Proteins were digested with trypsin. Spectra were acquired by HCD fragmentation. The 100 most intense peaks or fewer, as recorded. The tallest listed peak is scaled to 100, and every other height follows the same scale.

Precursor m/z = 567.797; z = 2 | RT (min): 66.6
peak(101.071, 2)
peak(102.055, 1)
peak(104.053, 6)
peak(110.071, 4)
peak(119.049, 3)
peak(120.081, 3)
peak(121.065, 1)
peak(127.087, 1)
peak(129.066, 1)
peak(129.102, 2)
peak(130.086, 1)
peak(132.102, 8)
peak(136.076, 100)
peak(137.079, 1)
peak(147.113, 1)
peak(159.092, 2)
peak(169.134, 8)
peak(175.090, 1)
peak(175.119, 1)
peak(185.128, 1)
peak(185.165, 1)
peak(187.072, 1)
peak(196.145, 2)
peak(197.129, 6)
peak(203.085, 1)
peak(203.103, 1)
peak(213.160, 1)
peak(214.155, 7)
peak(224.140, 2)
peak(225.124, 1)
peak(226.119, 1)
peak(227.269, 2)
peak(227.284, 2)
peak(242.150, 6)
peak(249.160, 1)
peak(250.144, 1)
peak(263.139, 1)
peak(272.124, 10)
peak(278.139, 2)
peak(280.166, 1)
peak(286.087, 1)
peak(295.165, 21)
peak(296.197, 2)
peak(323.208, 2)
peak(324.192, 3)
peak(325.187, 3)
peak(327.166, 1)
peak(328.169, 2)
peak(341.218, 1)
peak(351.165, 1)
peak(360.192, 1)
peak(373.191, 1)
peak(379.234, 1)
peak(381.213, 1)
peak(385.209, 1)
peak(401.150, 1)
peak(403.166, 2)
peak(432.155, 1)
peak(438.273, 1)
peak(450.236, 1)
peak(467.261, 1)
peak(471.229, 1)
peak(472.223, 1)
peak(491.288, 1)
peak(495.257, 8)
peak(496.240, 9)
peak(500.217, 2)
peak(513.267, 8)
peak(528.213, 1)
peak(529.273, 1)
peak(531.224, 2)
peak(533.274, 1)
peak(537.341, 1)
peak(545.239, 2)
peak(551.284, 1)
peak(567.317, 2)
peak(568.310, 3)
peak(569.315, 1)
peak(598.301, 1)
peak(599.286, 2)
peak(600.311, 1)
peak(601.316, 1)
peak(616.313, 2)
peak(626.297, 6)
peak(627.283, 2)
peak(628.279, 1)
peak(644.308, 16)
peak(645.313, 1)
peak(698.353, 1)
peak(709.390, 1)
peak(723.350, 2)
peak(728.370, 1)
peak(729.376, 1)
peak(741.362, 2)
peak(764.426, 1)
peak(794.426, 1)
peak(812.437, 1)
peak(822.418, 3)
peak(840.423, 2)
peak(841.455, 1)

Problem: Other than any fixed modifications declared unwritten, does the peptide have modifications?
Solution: None to report.

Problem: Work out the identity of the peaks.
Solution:
101.071: a1
104.053: immonium M
132.102: y1
136.076: immonium Y
137.079: immonium Y M+1
169.134: int. PV-CO
185.165: int. IV-CO
197.129: int. PV
213.160: int. IV
214.155: a2
224.140: b2-H2O
225.124: b2-NH3
242.150: b2
263.139: int. VY
272.124: int. VGD
295.165: y2
323.208: b3-H2O
324.192: b3-NH3
328.169: int. MPV
341.218: b3
360.192: int. PVY
381.213: b4-NH3
385.209: int. IVGD
401.150: int. GDMP
403.166: int. VGDM
491.288: y4
495.257: b5-H2O
496.240: b5-NH3
513.267: b5
616.313: a6
626.297: b6-H2O
627.283: b6-NH3
644.308: b6
645.313: b6 M+1
723.350: b7-H2O
741.362: b7
812.437: a8
822.418: b8-H2O
840.423: b8

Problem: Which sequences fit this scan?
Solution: QIVGDMPVYL - almost certain, 99%

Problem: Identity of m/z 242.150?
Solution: Ion b2 is the peak at m/z 242.150: the first 2 residues (QI), charge 1+.

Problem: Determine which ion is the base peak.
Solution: The peak at m/z 136.076 belongs to immonium Y, i.e. the immonium ion of tyrosine.